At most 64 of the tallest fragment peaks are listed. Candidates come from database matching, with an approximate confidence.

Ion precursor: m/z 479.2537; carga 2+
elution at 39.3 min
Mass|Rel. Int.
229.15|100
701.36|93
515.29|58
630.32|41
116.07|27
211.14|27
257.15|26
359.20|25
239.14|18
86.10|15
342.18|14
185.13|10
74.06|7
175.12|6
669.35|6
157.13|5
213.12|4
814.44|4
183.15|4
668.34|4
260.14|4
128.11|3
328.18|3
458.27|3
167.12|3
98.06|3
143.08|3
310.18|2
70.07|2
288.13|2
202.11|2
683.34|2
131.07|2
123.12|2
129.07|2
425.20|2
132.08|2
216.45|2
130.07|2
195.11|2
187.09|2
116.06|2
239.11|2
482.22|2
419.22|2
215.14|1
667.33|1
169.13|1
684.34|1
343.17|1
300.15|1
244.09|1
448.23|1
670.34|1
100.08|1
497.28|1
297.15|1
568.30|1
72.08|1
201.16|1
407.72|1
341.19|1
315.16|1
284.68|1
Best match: [Acetyl]-TLADGVPSR
Match probability: 0.80
Neutral mass: 956.493 Da
Ion assignments: 175.12: y1+, 359.20: y3+, 458.27: y4+, 515.29: y5+, 630.32: y6+, 701.36: y7+, 814.44: y8+, 407.72: y8++, 257.15: b2+, 328.18: b3+, 342.18: y3-NH3+, 497.28: y5-H2O+, 683.34: y7-H2O+, 684.34: y7-NH3+, 239.14: b2-H2O+, 310.18: b3-H2O+, 425.20: b4-H2O+, 116.07: a1+, 229.15: a2+, 157.13: int(LA-CO), 185.13: int(LA), 244.09: int(ADG), 300.15: int(LAD), 70.07: P immonium, 72.08: V immonium, 74.06: T immonium, 86.10: L/I immonium

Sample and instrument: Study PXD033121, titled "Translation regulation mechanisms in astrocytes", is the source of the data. The sample was obtained from Mus musculus. The peptides come from proteins digested with trypsin. Setup: Q Exactive HF, HCD.